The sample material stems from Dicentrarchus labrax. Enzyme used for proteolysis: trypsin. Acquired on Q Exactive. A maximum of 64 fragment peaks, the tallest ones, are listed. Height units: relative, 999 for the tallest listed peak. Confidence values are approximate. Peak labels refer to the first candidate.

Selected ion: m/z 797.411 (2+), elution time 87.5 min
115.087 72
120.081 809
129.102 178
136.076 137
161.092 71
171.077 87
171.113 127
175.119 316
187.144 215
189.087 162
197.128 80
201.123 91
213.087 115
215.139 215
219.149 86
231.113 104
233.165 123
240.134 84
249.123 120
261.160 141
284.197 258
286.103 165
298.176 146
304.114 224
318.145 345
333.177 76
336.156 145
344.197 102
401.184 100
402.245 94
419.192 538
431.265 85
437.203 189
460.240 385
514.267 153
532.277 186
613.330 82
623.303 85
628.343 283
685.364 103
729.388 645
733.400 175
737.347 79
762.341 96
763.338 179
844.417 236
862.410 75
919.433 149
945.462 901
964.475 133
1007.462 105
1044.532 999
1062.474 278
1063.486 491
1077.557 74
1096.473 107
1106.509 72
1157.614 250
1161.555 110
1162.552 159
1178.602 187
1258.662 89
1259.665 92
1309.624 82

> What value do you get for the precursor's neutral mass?
1592.807 Da, obtained as 2 × (m/z − 1.00728).

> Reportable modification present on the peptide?
Negative.

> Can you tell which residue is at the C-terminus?
Arginine (R).

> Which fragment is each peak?
120.081 (imm. F); 161.092 (a2); 171.077 (b2-H2O); 175.119 (y1); 187.144 (internal TI-CO); 189.087 (b2); 197.128 (internal TI-H2O); 201.123 (internal VT); 215.139 (internal TI); 231.113 (internal FT-H2O); 249.123 (internal FT); 318.145 (b3-H2O); 336.156 (b3); 402.245 (y3); 419.192 (b4-H2O); 437.203 (b4); 514.267 (y4-NH3); 532.277 (b5-H2O); 628.343 (y5); 729.388 (y6); 844.417 (y7); 945.462 (y8); 1044.532 (y9); 1157.614 (y10); 1258.662 (y11); 1259.665 (y11 13C)

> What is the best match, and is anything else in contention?
TSFTIVTDTPENLR (confidence 99%)